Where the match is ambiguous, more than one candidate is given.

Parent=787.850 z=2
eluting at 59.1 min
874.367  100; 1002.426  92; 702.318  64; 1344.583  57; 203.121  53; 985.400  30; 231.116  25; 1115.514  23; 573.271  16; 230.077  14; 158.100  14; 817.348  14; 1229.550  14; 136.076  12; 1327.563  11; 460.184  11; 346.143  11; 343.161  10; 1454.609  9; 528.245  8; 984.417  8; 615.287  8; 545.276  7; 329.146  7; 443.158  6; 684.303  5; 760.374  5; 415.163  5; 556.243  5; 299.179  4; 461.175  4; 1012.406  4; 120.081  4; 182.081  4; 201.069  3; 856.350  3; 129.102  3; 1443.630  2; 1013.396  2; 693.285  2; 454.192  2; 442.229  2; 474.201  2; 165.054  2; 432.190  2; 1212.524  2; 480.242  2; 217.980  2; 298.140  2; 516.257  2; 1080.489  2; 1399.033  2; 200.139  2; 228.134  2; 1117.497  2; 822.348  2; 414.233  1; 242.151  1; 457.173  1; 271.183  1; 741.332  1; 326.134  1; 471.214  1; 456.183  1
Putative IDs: {"MVDNLQGDSGRGYY": "confident"}
Modified residues: none
Formula: C66H99N19O24S
Theoretical neutral mass: 1573.6831 Da
Explained intensity: 86%
Backbone bonds with an ion: 9 of 13
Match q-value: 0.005
Organism: Homo sapiens
Observed mass: 1573.685 Da
Order taken from the database: M1-V2, G10-Y13
Peak identities: Y immonium (136.08); y1 (182.08); int NL-CO (200.14); a2 (203.12); int NL (228.13); int DN (230.08); b2 (231.12); int LQ (242.15); int VDN (329.15); int DNL (343.16); b3 (346.14); a4 (432.19); int VDNL (442.23); b4-NH3 (443.16); b4 (460.18); a5 (545.28); b5-NH3 (556.24); b5 (573.27); y5 (615.29); b6-NH3 (684.30); y6 (702.32); y7 (817.35); b8-NH3 (856.35); y8 (874.37); y9-H2O (984.42); y9-NH3 (985.40); y9 (1002.43); y10 (1115.51); y11 (1229.55); y12-NH3 (1327.56); y12 (1344.58)

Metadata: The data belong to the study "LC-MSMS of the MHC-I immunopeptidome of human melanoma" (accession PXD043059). Sample organism: Homo sapiens. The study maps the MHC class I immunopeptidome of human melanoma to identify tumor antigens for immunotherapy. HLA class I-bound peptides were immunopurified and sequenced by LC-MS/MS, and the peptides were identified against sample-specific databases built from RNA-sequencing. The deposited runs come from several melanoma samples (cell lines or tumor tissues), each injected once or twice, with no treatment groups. Digestion protocol: none (no protease). The data come from orbitrap.